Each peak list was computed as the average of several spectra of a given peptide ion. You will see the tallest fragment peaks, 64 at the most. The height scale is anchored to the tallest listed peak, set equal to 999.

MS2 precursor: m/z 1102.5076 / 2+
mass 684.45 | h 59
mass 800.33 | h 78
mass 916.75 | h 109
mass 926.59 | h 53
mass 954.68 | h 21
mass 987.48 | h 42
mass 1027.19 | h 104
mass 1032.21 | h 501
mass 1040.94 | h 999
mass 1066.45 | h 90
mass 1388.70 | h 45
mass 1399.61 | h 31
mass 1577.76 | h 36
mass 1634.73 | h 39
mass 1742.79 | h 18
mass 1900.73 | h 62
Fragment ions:
- 684.45: y7
- 1577.76: b13
- 1634.73: b14 +G
- 916.75: b7-18
- 1388.70: b11-17
- 1066.45: a8
Candidate sequences:
- [+304.2054]-GTGTANQC[+57.0215]PTIDGGSETFS [weak]

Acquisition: Organism(s): Arabidopsis thaliana. Fragmentation | CID. Low-resolution MS/MS; allow 0.5 m/z on fragment masses.